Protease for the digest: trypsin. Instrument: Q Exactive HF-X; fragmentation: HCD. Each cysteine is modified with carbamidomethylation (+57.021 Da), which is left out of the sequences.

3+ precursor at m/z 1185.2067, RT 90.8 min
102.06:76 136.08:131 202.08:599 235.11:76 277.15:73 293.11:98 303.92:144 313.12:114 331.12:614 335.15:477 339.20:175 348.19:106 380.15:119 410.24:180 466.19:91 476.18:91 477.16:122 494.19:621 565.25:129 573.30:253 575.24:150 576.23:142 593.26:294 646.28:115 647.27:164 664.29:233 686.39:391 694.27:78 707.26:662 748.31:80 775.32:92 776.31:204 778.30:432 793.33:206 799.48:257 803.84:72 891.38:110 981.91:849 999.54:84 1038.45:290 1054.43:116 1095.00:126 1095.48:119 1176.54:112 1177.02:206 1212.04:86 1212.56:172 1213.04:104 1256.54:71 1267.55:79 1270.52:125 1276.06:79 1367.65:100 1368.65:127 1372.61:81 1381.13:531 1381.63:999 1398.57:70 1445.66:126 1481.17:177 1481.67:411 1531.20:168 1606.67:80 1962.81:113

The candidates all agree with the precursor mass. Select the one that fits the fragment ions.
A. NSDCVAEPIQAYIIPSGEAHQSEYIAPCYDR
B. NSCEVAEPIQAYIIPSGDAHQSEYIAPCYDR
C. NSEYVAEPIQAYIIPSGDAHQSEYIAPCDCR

The answer is NSEYVAEPIQAYIIPSGDAHQSEYIAPCDCR, option C. The b and y ions that match come to 1 for A, 2 for B and 24 for C.

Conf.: almost certain, 99%
Labelled peaks:
* 102.06 = immonium E
* 136.08 = immonium Y
* 202.08 = b2
* 235.11 = int(AY)
* 277.15 = int(YI)
* 293.11 = int(EY)
* 313.12 = b3-H2O
* 331.12 = b3
* 335.15 = y2
* 339.20 = int(PIQ)
* 348.19 = int(AYI)
* 380.15 = int(SEY)
* 410.24 = int(PIQA)
* 466.19 = a4
* 476.18 = b4-H2O
* 477.16 = b4-NH3
* 494.19 = b4
* 573.30 = int(PIQAY)
* 575.24 = b5-H2O
* 576.23 = b5-NH3
* 593.26 = b5
* 646.28 = b6-H2O
* 647.27 = b6-NH3
* 664.29 = b6
* 686.39 = int(PIQAYI)
* 707.26 = y5
* 775.32 = b7-H2O
* 776.31 = b7-NH3
* 778.30 = y6
* 793.33 = b7
* 803.84 = y13^2
* 891.38 = y7
* 981.91 = y17^2
* 1038.45 = y18^2
* 1054.43 = y8
* 1095.00 = y19^2
* 1212.04 = y21^2
* 1267.55 = y22-NH3^2
* 1270.52 = y10
* 1276.06 = y22^2
* 1372.61 = y24-NH3^2
* 1381.13 = y24^2
* 1381.63 = y24^2 isotope
* 1398.57 = y11
* 1445.66 = y25^2
* 1481.17 = y26^2
* 1481.67 = y26^2 isotope
* 1606.67 = y13
* 1962.81 = y17